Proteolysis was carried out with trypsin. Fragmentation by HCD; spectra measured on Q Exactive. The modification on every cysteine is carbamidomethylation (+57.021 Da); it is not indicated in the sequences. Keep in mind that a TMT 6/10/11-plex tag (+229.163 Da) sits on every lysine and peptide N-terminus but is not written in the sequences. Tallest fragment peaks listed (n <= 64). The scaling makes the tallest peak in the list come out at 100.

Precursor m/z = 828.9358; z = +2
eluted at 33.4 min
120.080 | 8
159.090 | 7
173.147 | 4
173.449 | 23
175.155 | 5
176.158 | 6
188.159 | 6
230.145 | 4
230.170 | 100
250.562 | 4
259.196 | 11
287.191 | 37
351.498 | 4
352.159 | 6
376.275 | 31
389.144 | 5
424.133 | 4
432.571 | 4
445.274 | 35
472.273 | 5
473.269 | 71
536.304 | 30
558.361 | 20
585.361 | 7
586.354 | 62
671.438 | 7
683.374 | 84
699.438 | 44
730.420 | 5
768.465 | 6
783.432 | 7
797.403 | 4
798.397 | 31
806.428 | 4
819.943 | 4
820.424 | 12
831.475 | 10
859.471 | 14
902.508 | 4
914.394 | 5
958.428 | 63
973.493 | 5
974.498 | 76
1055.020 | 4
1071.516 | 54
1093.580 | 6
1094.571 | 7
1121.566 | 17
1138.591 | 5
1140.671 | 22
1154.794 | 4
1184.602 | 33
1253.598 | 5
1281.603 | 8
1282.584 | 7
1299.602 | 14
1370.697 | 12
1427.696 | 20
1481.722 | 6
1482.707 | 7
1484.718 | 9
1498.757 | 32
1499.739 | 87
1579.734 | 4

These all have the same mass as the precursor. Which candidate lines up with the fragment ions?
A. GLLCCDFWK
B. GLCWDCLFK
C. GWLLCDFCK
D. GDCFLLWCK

C, sequence GWLLCDFCK.

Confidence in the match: 99%
Assigned peaks: 120.080 F immonium, 159.090 W immonium, 230.170 cleaved tag, 259.196 a1, 287.191 b1, 376.275 y1, 445.274 a2, 473.269 b2, 536.304 y2, 558.361 a3, 586.354 b3, 683.374 y3, 699.438 b4, 798.397 y4, 820.424 precursor-NH3²⁺, 831.475 a5, 859.471 b5, 958.428 y5, 974.498 b6, 1071.516 y6, 1121.566 b7, 1184.602 y7, 1253.598 a8, 1281.603 b8, 1370.697 y8